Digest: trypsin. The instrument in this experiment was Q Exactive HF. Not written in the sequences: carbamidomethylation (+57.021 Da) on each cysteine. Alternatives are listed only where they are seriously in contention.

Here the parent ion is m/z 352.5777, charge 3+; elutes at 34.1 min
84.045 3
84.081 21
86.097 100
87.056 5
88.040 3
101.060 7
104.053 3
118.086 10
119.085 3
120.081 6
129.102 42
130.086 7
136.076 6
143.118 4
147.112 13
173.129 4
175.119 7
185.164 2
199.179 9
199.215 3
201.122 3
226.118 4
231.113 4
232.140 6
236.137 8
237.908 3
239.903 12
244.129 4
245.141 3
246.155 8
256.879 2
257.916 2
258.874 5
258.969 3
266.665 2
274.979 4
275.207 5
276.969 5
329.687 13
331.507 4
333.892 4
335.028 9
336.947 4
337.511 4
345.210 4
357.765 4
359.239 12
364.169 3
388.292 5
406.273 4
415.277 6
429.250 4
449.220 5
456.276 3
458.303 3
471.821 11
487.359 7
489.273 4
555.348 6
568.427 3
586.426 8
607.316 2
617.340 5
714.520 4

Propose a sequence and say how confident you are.
ILDKVVIKK
Confidence: 99%

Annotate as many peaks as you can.
immonium L/I = 86.097, y1-H2O = 129.102, immonium K-NH3 = 84.081, y1 = 147.112, y8^2 = 471.821, a2 = 199.179, y5 = 586.426, y4 = 487.359, y1-NH3 = 130.086, y7^2 = 415.277, y3 = 388.292, y2 = 275.207, y6^2 = 357.765, y7-H2O^2 = 406.273, y6 = 714.520, immonium D = 88.040

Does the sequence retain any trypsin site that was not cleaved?
Number missed: 2, directly after K4 and K8.